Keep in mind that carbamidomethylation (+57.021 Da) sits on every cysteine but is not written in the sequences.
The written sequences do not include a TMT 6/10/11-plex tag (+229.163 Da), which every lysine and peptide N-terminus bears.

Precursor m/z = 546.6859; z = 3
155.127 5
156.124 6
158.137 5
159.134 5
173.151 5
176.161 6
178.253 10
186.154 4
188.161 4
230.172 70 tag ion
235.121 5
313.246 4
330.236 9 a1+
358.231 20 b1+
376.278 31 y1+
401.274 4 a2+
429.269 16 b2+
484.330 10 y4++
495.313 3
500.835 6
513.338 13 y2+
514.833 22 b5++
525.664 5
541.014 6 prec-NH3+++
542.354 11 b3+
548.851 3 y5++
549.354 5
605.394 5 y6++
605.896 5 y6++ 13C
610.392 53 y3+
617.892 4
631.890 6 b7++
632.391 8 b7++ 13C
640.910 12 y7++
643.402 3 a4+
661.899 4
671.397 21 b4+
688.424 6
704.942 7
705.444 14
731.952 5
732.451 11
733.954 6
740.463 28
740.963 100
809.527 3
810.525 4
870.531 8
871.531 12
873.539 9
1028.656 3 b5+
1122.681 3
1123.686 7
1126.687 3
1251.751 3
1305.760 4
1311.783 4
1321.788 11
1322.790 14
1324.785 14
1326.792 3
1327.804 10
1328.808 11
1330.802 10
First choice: QALEKPHK
Match confidence: confident, 99%
PTMs: only the fixed ones; Molecular formula: C66[13C]12H131N16[15N]3O18; Share of listed intensity explained: 45%; Bonds covered: 7 of 7; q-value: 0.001; Species: Desulfitobacterium hafniense

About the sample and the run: In terms of species, the sample is from Desulfitobacterium hafniense DCB-2. Cell pellets sonicated, SDS-solubilised, FASP digestion with Lys-C/trypsin, TMT10plex labelling, pooled, OFF-Gel fractionation into 12 fractions; nano RP C18 LC on Orbitrap Fusion Lumos, top-speed DDA with HCD. Conditions of this sample: strain: DCB-2; material: cells; extract: OFF-Gel peptide fraction; fraction: 11. Protease used: trypsin. Spectra were acquired by HCD fragmentation; the instrument was Orbitrap Fusion Lumos.